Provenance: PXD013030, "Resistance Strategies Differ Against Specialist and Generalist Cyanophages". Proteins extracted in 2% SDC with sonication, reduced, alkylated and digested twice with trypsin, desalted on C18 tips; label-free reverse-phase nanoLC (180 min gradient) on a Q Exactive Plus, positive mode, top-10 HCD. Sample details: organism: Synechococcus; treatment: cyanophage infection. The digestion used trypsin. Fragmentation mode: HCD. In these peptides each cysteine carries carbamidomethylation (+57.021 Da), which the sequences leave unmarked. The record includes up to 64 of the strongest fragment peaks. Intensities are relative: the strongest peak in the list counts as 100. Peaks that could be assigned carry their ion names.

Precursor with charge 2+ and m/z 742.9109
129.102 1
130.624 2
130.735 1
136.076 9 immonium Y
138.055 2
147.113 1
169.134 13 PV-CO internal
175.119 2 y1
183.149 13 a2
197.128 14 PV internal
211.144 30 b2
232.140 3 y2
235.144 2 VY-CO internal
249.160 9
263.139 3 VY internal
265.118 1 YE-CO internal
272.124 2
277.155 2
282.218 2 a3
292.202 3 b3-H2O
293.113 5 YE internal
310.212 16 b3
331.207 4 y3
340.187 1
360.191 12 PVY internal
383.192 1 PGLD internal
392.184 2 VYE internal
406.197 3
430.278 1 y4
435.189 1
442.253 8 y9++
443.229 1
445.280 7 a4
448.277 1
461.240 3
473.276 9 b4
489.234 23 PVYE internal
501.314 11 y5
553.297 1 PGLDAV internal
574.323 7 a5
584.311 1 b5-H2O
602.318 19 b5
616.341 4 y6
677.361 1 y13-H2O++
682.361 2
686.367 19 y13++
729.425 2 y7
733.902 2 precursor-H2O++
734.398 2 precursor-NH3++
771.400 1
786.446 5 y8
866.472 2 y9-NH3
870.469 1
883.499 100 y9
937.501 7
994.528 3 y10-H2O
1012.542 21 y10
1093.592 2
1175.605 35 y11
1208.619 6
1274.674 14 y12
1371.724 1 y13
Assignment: LPVYEPGLDAVVGR
Assignment confidence: 99%
PTMs: none; Monoisotopic mass: 1483.8035 Da; Matched intensity: 90%; Bond coverage: 13 of 13; Measured neutral mass: 1483.807 Da; Order not fixed by the main ion series: none